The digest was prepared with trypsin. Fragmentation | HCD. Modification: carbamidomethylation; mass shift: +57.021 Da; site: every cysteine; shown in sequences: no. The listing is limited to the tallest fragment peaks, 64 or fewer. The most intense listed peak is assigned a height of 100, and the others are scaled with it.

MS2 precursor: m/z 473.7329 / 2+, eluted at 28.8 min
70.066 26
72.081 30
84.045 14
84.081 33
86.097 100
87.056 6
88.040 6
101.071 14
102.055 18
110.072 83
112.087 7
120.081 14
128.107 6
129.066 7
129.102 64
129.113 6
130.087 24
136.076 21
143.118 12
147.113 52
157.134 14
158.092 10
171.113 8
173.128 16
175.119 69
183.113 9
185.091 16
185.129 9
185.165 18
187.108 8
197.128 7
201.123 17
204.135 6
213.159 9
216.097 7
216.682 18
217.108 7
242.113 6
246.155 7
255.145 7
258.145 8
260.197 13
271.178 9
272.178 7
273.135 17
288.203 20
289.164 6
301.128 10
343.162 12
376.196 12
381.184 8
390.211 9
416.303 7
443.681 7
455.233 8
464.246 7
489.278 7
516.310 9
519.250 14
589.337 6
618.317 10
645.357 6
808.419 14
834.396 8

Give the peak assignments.
175.119  y1 +R
390.211  y3 +SQ
519.250  y4 +E
618.317  y5 +V
185.091  b2 +[+42.0106]-AA
242.113  b3 +G
158.092  y1-NH3
72.081  immonium V
84.045  immonium E-H2O
101.071  immonium Q
102.055  immonium E
112.087  immonium R-NH3
129.113  immonium R

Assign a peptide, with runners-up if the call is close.
[+42.0106]-AAGSVESQR (99%)

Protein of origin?
DNA-directed RNA polymerase I subunit RPA43 (Polr1f, Q78WZ7), residues 2 to 10.

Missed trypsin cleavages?
None were missed.

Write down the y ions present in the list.
y1, y3, y4 and y5.

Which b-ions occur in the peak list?
b2 and b3.